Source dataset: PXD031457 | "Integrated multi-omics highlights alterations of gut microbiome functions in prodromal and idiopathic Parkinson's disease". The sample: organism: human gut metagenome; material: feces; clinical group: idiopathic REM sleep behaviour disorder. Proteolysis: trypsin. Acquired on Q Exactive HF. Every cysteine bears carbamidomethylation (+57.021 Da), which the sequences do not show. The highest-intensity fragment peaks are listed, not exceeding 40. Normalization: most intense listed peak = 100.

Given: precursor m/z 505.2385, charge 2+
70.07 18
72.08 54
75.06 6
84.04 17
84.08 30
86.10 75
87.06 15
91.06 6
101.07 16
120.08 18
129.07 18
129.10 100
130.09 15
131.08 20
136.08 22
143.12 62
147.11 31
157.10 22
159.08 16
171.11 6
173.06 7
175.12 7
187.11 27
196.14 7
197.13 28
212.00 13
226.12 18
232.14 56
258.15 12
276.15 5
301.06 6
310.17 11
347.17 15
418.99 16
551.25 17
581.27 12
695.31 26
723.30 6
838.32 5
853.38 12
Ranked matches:
1. GVSANSFDGR	99%
Modifications: none
Molecular formula: C41H64N14O16
Calculated monoisotopic mass: 1008.4625 Da
Precursor error: -0.0 ppm
Explained intensity: 42%
Bonds covered: 6 of 9
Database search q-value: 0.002
Order taken from the database: G1-V2, S3-A4, S6-F7
Fragment assignments:
70.07 18 ?
72.08 54 Imm-V
75.06 6 ?
84.04 17 ?
84.08 30 ?
86.10 75 ?
87.06 15 Imm-N
91.06 6 ?
101.07 16 ?
120.08 18 Imm-F
129.07 18 ?
129.10 100 a2
130.09 15 ?
131.08 20 ?
136.08 22 ?
143.12 62 ?
147.11 31 ?
157.10 22 b2
159.08 16 ?
171.11 6 ?
173.06 7 ?
175.12 7 y1
187.11 27 ?
196.14 7 ?
197.13 28 ?
212.00 13 ?
226.12 18 b3-H2O
232.14 56 y2
258.15 12 internal VSA
276.15 5 ?
301.06 6 ?
310.17 11 ?
347.17 15 y3
418.99 16 ?
551.25 17 ?
581.27 12 y5
695.31 26 y6
723.30 6 ?
838.32 5 ?
853.38 12 y8